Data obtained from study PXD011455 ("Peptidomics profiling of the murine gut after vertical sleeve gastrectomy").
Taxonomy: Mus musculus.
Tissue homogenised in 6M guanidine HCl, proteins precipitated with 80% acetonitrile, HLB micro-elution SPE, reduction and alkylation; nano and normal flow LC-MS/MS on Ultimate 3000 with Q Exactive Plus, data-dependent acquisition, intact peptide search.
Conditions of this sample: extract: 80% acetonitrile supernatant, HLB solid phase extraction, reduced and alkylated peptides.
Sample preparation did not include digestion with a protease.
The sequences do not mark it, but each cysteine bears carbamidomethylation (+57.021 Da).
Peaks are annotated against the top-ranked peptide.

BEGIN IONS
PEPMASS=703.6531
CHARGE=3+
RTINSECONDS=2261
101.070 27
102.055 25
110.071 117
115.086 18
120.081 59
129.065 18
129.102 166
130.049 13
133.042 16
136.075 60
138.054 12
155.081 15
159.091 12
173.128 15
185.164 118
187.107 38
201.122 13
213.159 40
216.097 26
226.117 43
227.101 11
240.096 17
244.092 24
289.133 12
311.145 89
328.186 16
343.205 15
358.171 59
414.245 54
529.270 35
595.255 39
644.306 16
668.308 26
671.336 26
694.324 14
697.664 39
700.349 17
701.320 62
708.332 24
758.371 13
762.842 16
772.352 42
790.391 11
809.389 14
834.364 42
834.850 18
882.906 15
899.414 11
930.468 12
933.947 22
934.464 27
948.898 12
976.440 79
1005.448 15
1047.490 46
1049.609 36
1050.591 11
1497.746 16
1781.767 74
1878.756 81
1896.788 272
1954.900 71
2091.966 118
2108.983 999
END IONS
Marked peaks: 343.205 (y3 +PRA), 414.245 (y4 +A), 529.270 (y5 +D), 644.306 (y6 +D), 701.320 (y7 +G), 772.352 (y8 +A), 976.440 (y10 +GF), 1047.490 (y11 +A), 668.308 (y13 2+ +CK), 834.364 (y17 2+), 1781.767 (y18 +N), 1896.788 (y19 +D), 948.898 (y19 2+), 1005.448 (y20 2+ +I), 213.159 (b2 +VI), 328.186 (b3 +D), 185.164 (a2), 244.092 (internal AGD), 120.081 (immonium F), 133.042 (immonium C(cam))
Leading candidate: VIDNGSGMCKAGFAGDDAPRA (very strong)
Mods: only the fixed ones
Matched intensity: 30%
Bonds covered: 13 of 20
Protein: Actin, cytoplasmic 2 (Actg1, P63260)
Measured neutral mass: 2107.937 Da
Stretches of unproven order: G5-M8, C9-K10, G12-F13, P19-A21